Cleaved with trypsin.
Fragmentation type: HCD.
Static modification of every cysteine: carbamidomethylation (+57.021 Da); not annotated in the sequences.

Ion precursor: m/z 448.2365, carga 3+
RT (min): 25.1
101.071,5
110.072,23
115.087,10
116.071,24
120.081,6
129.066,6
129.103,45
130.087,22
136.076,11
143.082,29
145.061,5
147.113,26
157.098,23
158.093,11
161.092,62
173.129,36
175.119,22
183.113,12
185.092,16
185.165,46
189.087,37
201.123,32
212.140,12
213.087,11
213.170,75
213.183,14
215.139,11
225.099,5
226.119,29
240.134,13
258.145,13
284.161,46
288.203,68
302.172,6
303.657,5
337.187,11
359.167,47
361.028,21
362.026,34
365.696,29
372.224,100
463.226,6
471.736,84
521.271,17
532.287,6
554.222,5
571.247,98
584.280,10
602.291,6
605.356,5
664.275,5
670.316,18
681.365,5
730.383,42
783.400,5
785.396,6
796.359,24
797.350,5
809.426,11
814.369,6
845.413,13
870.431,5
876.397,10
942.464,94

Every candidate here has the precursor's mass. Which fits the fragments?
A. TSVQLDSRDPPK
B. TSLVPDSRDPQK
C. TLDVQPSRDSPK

B. Matched b and y fragment ions: 2 for A, 10 for B and 2 for C.

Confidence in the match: high
Peaks accounted for:
m/z 372.224: y3+
m/z 571.247: internal PDSRD
m/z 942.464: y8+
m/z 471.736: y8++
m/z 161.092: a2+
m/z 359.167: internal DSR
m/z 284.161: b3-H2O+
m/z 129.103: y1-H2O+
m/z 730.383: y6+
m/z 189.087: b2+
m/z 365.696: y6++
m/z 147.113: y1+
m/z 130.087: y1-NH3+
m/z 521.271: y9++
m/z 845.413: y7+
m/z 258.145: y2-NH3+
m/z 302.172: b3+
m/z 463.226: y8-NH3++
m/z 101.071: imm Q